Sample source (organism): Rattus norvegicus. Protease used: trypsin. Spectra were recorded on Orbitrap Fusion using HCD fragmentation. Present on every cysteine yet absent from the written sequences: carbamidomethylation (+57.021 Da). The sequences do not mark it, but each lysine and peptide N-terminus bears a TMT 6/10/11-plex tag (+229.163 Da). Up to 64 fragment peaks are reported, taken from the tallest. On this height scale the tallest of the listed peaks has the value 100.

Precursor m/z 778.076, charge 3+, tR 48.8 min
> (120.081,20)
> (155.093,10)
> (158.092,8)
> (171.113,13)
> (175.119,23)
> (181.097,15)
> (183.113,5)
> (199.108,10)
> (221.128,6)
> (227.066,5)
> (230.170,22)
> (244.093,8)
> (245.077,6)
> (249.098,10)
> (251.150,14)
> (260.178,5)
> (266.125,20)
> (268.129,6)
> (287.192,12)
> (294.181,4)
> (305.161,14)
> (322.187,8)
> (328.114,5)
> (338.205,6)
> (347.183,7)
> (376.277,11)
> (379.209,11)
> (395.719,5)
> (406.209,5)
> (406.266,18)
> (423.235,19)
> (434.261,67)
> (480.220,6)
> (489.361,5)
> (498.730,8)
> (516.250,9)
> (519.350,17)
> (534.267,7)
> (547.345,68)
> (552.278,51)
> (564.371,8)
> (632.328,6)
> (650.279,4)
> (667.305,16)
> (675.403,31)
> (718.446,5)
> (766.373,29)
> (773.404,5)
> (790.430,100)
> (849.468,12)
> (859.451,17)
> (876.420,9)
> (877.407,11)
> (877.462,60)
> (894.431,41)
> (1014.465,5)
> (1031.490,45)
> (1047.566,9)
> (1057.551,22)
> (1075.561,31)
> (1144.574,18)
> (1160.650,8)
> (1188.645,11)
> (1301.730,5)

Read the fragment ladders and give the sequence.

For the precursor at m/z 778.076 in charge state 3+, the neutral mass is 2331.206 Da.

y-ion ladder, read starting at the C-terminus, from H2O plus a proton (19.018):
y1 175.119: +156.101 = R
y2 322.187: +147.068 = F
y3 423.235: +101.048 = T
y4 552.278: +129.043 = E
y5 667.305: +115.027 = D
y6 766.373: +99.068 = V
y7 894.431: +128.058 = Q
y8 1031.490: +137.059 = H
y9 1144.574: +113.084 = L/I
Last y ion to whole peptide (MH+): 1187.64 = a gap, not read here

Here is the b series, read from the N-terminus and starting from a proton (1.007):
b1 287.192: +286.185 = G with the terminal +229.16
b2 434.261: +147.069 = F
b3 547.345: +113.084 = L/I
b4 675.403: +128.058 = Q
b5 790.430: +115.027 = D
b6 877.462: +87.032 = S
b8 1075.561: +198.099 = possibly P + T (order not shown)
b9 1188.645: +113.084 = L/I
b10 1301.730: +113.085 = L/I

From these steps alone: GFLQDS{198.099}LLHQVDETFR. I and L are not distinguished.

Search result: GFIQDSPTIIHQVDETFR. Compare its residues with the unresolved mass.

PT accounts for the 198.099 gap (calc. 198.100).
Calculated mass 2331.206 Da; observed 2331.206 Da.

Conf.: 99%
What each peak is:
- b5+, 790.430
- b3+, 547.345
- b2+, 434.261
- b6+, 877.462
- y4+, 552.278
- y8+, 1031.490
- y7+, 894.431
- b4+, 675.403
- b8+, 1075.561
- y6+, 766.373
- y1+, 175.119
- b8-H2O+, 1057.551
- intact tag, 230.170
- immonium F, 120.081
- internal HQ, 266.125
- y3+, 423.235
- y9+, 1144.574
- a2+, 406.266
- b6-H2O+, 859.451
- a3+, 519.350
- y5+, 667.305
- internal PT-H2O, 181.097
- internal IH, 251.150
- y2-NH3+, 305.161
- internal PT-CO, 171.113
- a6+, 849.468
- b1+, 287.192
- y7-NH3+, 877.407
- b9+, 1188.645
- internal IHQ, 379.209
- internal PT, 199.108
- a8+, 1047.566
- y7-H2O+, 876.420
- y8++, 516.250
- a9+, 1160.650
- y1-NH3+, 158.092
- internal QD, 244.093
- y2+, 322.187
- y4-H2O+, 534.267
- y4-NH3++, 268.129
- internal DE, 245.077
- internal HQVD, 480.220
- b10+, 1301.730
- b5-NH3+, 773.404
- y8-NH3+, 1014.465
- y3-NH3+, 406.209
- internal DE-H2O, 227.066
- y5-NH3+, 650.279